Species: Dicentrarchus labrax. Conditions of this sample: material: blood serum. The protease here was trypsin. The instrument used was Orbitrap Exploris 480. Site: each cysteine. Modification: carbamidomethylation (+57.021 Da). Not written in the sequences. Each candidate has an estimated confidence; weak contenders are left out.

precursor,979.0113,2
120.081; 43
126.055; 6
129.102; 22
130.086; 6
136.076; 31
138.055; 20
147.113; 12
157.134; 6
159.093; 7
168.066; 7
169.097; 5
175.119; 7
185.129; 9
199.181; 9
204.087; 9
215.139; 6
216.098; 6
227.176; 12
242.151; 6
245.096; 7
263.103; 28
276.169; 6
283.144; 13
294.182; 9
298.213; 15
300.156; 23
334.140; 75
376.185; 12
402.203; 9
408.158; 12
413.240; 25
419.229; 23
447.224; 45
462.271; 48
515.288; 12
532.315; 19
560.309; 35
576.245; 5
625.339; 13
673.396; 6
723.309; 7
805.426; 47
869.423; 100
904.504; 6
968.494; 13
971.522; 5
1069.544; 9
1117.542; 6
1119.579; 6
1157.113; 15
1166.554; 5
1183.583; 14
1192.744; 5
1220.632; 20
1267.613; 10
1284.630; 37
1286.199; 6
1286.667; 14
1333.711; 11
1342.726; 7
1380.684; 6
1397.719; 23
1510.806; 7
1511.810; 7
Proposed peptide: FDALLITNTVPM(ox)YPAFK (99%)
Mods: oxidation on M12
Formula: C93H141N19O25S
Precursor error: +0.7 ppm
Backbone bonds with an ion: 13 of 16
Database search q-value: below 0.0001
Stretches of unproven order: F1-D2, P11-M12, P14-A15
Annotation:
120.081; 43 = imm. F
126.055; 6 = unassigned
129.102; 22 = y1-H2O
130.086; 6 = y1-NH3
136.076; 31 = imm. Y
138.055; 20 = unassigned
147.113; 12 = y1
157.134; 6 = internal AL-CO
159.093; 7 = unassigned
168.066; 7 = unassigned
169.097; 5 = internal PA
175.119; 7 = unassigned
185.129; 9 = internal AL
199.181; 9 = internal LL-CO
204.087; 9 = unassigned
215.139; 6 = internal IT
216.098; 6 = internal TN
227.176; 12 = internal LL
242.151; 6 = unassigned
245.096; 7 = internal PM(ox)
263.103; 28 = b2
276.169; 6 = y2-H2O
283.144; 13 = unassigned
294.182; 9 = y2
298.213; 15 = internal ALL
300.156; 23 = internal DAL
334.140; 75 = b3
376.185; 12 = unassigned
402.203; 9 = unassigned
408.158; 12 = internal PM(ox)Y
413.240; 25 = internal DALL
419.229; 23 = a4
447.224; 45 = b4
462.271; 48 = y4
515.288; 12 = unassigned
532.315; 19 = a5
560.309; 35 = b5
576.245; 5 = unassigned
625.339; 13 = y5
673.396; 6 = b6
723.309; 7 = unassigned
805.426; 47 = y7-CH4SO
869.423; 100 = y7
904.504; 6 = unassigned
968.494; 13 = y8
971.522; 5 = b9-H2O
1069.544; 9 = y9
1117.542; 6 = unassigned
1119.579; 6 = y10-CH4SO
1157.113; 15 = unassigned
1166.554; 5 = y10-NH3
1183.583; 14 = y10
1192.744; 5 = unassigned
1220.632; 20 = y11-CH4SO
1267.613; 10 = y11-NH3
1284.630; 37 = y11
1286.199; 6 = unassigned
1286.667; 14 = unassigned
1333.711; 11 = y12-CH4SO
1342.726; 7 = unassigned
1380.684; 6 = y12-NH3
1397.719; 23 = y12
1510.806; 7 = y13
1511.810; 7 = y13 isotope